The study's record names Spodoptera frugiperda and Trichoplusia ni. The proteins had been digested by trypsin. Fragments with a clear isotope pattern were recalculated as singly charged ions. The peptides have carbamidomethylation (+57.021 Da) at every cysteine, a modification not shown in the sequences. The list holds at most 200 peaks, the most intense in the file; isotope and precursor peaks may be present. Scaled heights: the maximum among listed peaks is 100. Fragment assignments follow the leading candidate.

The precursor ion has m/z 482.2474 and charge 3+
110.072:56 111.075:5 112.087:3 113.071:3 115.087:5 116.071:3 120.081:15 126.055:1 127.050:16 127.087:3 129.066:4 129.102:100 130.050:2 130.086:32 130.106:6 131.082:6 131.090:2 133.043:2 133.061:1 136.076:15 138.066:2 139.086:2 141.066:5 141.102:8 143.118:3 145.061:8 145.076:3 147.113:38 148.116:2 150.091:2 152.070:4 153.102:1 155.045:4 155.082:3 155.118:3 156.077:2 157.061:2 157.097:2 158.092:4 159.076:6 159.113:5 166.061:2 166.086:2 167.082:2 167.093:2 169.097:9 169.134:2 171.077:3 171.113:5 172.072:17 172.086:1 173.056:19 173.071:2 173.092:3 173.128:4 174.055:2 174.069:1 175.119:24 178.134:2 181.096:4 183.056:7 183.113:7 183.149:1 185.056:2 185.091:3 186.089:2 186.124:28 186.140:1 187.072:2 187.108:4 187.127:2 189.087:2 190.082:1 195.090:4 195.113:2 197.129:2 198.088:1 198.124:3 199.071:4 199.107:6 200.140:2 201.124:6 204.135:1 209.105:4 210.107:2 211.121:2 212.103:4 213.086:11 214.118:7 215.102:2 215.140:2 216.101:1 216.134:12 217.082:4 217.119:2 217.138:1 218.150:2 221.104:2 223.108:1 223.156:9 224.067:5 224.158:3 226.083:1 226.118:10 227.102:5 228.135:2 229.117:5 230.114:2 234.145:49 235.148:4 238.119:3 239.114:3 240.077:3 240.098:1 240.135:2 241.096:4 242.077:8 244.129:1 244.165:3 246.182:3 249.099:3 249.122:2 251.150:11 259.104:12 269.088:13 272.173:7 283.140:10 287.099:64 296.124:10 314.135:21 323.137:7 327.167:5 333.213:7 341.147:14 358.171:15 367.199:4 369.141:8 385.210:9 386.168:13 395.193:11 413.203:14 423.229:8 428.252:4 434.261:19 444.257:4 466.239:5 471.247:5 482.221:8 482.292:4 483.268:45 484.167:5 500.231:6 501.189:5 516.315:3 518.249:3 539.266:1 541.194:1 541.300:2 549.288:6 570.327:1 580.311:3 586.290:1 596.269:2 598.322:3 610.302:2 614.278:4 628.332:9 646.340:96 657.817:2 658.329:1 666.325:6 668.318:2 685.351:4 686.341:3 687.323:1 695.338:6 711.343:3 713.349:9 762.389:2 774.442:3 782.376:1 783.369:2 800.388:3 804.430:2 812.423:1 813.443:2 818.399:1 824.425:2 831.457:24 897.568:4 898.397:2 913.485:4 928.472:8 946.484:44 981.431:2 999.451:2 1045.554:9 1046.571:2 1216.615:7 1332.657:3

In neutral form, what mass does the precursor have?
Take the m/z, subtract 1.00728, multiply what remains by 3, and you get 1443.720 Da.

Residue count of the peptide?
14 residues.

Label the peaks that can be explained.
147.11: y1 +K, 234.15: y2 +S, 333.21: y3 +V, 434.26: y4 +T, 549.29: y5 +D, 646.34: y6 +P, 774.44: y7 +K, 831.46: y8 +G, 946.48: y9 +D, 1045.55: y10 +V, 1216.62: y12 +GN, 666.33: y13++ +N(deam), 229.12: b2 +IN(deam), 614.28: b6, 129.10: y1-H2O, 130.09: y1-NH3, 216.13: y2-H2O, 217.12: y2-NH3, 628.33: y6-H2O, 813.44: y8-H2O, 928.47: y9-H2O, 657.82: y13-NH3++, 596.27: b6-H2O, 201.12: a2, 287.10: int N(deam)GN, 296.12: int PDT-H2O, 314.14: int PDT, 386.17: int N(deam)GNV, 413.20: int PDTV, 500.23: int PDTVS, 130.11: y1-H2O isotope, 131.09: y1-NH3 isotope, 148.12: y1 isotope, 217.14: y2-H2O isotope, 235.15: y2 isotope

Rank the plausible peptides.
IN(deam)GNVDGKPDTVSK 0.99

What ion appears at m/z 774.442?
m/z 774.442 is identified as y7, representing the last 7 residues (KPDTVSK), charge 1+.

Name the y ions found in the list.
y1, y2, y3, y4, y5, y6, y7, y8, y9, y10, y12 and y13.

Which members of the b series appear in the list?
b2 and b6.

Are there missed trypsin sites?
Zero.